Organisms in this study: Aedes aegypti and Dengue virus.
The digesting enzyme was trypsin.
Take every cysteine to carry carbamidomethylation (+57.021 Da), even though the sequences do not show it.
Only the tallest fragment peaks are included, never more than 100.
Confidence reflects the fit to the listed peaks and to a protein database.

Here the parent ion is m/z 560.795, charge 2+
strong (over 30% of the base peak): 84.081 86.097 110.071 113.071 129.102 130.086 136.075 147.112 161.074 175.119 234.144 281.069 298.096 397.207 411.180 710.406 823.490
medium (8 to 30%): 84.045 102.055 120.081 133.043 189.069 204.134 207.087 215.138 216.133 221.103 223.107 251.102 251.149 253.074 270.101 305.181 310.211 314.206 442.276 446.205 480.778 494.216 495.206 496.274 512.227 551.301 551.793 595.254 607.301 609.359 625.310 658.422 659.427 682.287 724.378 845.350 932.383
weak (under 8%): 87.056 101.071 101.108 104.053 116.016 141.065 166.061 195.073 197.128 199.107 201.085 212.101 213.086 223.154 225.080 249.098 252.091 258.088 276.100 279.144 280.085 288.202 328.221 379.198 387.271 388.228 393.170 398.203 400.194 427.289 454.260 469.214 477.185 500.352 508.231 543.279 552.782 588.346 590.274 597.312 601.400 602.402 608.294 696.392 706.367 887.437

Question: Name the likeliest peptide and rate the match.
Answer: CHLTLVYSK
ID confidence: secure

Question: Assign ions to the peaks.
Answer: 84.081 Imm-K-NH3, 86.097 Imm-L/I, 101.108 Imm-K, 110.071 Imm-H, 129.102 y1-H2O, 130.086 y1-NH3, 133.043 a1, 136.075 Imm-Y, 147.112 y1, 197.128 internal LT-H2O, 215.138 internal LT, 216.133 y2-H2O, 223.107 internal YS-CO, 223.154 internal HL-CO, 234.144 y2, 251.102 internal YS, 251.149 internal HL, 270.101 a2, 280.085 b2-H2O, 298.096 b2, 305.181 y5++, 310.211 internal LTL-H2O, 314.206 internal TLV, 328.221 internal LTL, 379.198 y3-H2O, 393.170 b3-H2O, 397.207 y3, 411.180 b3, 427.289 internal LTLV, 480.778 y8++, 494.216 b4-H2O, 496.274 y4, 512.227 b4, 551.793 prec-H2O++, 597.312 a5, 607.301 b5-H2O, 609.359 y5, 625.310 b5, 706.367 b6-H2O, 710.406 y6, 724.378 b6, 823.490 y7, 887.437 b7

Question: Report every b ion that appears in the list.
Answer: b2, b3, b4, b5, b6 and b7.

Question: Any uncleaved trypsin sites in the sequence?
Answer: Missed cleavages: none.

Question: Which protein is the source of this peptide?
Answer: Ubiquitin-ribosomal protein eS31 fusion protein (AaeL_AAEL013536, Q16IV1, Aedes aegypti), residues 144 to 152 (shared; other genes: 1).